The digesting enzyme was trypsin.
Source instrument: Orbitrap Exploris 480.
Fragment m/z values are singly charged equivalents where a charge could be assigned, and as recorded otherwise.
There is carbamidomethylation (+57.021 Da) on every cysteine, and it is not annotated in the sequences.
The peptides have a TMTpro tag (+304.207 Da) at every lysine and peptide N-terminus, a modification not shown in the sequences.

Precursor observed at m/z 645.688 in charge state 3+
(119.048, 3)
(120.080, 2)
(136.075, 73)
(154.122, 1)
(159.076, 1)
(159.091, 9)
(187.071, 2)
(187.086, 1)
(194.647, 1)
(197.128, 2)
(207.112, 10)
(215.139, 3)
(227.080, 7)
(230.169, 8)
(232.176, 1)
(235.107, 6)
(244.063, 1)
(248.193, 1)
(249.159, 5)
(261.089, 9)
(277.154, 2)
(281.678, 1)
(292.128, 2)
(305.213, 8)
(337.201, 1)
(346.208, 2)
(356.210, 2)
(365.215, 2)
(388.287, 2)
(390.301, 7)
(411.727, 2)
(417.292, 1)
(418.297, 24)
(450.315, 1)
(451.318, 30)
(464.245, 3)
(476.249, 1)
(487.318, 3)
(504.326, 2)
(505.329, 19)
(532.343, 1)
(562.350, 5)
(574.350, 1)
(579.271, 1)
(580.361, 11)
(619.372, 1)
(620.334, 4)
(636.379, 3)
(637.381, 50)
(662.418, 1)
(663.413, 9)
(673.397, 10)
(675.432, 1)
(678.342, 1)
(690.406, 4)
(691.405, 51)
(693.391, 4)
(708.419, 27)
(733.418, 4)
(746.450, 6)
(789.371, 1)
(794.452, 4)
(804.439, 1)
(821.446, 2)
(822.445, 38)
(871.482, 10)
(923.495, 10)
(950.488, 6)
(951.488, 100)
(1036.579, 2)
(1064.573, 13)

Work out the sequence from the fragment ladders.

The precursor ion (m/z 645.688, charge 3+) has a neutral mass of 1934.042 Da.

y series, read from the C-terminus, beginning at water plus a proton (19.018):
y1 451.318: +432.300 = K(+304.21)
y2 580.361: +129.043 = E
y3 637.381: +57.020 = G
y4 708.419: +71.038 = A
y5 871.482: +163.063 = Y
MH+ exceeds the last y ion by 1063.57, corresponding to a gap, not read here

Start at 1.007 (a proton) and follow the b series from the N-terminus:
b1 418.297: +417.290 = L/I with the terminal +304.21
b2 505.329: +87.032 = S
b3 691.405: +186.076 = W
b4 822.445: +131.040 = M
b5 951.488: +129.043 = E
b6 1064.573: +113.085 = L/I

The peptide that matches is ISWMEIYAGEK, with a calculated mass of 1934.047 Da. Telling L from I takes more than these masses.

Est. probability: 0.99
Ions assigned: 136.075 = immonium Y | 159.076 = internal-GE-CO | 159.091 = immonium W | 187.071 = internal-GE | 207.112 = internal-YA-CO | 235.107 = internal-YA | 249.159 = internal-IY-CO | 261.089 = internal-ME | 277.154 = internal-IY | 281.678 = y2-H2O^2 | 292.128 = internal-YAG | 305.213 = intact tag | 390.301 = a1 | 418.297 = b1 | 451.318 = y1 | 487.318 = b2-H2O | 505.329 = b2 | 562.350 = y2-H2O | 580.361 = y2 | 619.372 = y3-H2O | 637.381 = y3 | 663.413 = a3 | 673.397 = b3-H2O | 690.406 = y4-H2O | 691.405 = b3 | 708.419 = y4 | 794.452 = a4 | 804.439 = b4-H2O | 822.445 = b4 | 871.482 = y5 | 923.495 = a5 | 951.488 = b5 | 1036.579 = a6 | 1064.573 = b6